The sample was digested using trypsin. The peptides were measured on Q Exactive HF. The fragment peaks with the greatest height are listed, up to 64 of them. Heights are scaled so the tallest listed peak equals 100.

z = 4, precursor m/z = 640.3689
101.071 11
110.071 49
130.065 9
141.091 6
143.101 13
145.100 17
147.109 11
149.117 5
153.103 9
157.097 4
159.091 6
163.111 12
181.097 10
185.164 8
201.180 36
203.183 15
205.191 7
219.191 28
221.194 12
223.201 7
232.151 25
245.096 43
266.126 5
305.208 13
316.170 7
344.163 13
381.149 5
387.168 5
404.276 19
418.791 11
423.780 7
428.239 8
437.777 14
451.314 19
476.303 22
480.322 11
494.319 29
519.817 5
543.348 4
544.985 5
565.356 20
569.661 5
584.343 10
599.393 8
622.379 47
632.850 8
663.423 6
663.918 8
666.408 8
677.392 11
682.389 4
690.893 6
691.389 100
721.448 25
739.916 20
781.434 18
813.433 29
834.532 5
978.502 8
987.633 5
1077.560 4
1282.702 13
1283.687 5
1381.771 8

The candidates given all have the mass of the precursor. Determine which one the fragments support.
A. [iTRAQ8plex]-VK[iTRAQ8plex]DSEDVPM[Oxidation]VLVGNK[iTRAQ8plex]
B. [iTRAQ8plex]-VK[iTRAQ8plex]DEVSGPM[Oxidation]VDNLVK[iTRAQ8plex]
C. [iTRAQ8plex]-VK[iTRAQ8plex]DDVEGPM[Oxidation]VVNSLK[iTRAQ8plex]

A, i.e. [iTRAQ8plex]-VK[iTRAQ8plex]DSEDVPM[Oxidation]VLVGNK[iTRAQ8plex]. Matched ions (b and y): 15 for A, 5 for B and 4 for C.

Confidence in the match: confident, 99%
What each peak is: 451.314 -> y1 +K[iTRAQ8plex] | 565.356 -> y2 +N | 622.379 -> y3 +G | 721.448 -> y4 +V | 834.532 -> y5 +L | 404.276 -> b1 +[iTRAQ8plex]-V | 418.791 -> b2^2+ +K[iTRAQ8plex] | 476.303 -> b3^2+ +D | 519.817 -> b4^2+ +S | 584.343 -> b5^2+ +E | 1282.702 -> b6 +D | 1381.771 -> b7 +V | 691.389 -> b7^2+ | 739.916 -> b8^2+ +P | 813.433 -> b9^2+ +M[Oxidation] | 632.850 -> b6-18^2+ | 682.389 -> b7-18^2+ | 344.163 -> VPM[Oxidation] internal | 305.208 -> intact tag